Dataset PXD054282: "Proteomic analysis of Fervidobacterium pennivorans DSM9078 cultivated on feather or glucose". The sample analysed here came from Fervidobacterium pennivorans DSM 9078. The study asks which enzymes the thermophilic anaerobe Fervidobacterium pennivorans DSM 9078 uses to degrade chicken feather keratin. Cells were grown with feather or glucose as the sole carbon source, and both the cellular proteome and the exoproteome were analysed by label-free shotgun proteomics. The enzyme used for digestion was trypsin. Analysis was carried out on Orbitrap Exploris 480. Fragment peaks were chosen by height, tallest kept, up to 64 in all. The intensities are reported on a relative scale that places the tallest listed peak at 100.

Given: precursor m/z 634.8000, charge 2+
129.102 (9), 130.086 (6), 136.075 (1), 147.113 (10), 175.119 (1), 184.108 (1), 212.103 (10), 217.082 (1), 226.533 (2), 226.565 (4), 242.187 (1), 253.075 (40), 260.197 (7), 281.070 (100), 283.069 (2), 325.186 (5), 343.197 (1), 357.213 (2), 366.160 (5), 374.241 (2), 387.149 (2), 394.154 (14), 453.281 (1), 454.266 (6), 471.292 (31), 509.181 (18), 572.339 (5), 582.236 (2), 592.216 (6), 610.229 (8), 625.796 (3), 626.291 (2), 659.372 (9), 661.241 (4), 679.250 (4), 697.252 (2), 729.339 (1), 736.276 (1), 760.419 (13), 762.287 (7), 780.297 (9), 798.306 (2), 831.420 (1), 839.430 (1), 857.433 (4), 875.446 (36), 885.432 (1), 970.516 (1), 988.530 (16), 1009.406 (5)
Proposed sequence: C[+39.9949]HIDTSTPNLK (confidence 75%); or something unlisted (confidence 25%)
Identified fragments:
y1-H2O	129.102
y1-NH3	130.086
y1	147.113
PN-CO internal	184.108
PN internal	212.103
DT internal	217.082
y2-H2O	242.187
a2	253.075
y2	260.197
b2	281.070
PNL internal	325.186
y3-NH3	357.213
a3	366.160
y3	374.241
b3	394.154
y4-H2O	453.281
y4-NH3	454.266
y4	471.292
b4	509.181
y5	572.339
a5	582.236
b5-H2O	592.216
b5	610.229
parent-H2O(2+)	625.796
parent-NH3(2+)	626.291
y6	659.372
b6-H2O	679.250
y7	760.419
b7-H2O	780.297
b7	798.306
y8-H2O	857.433
y8	875.446
y9-H2O	970.516
y9	988.530
b9	1009.406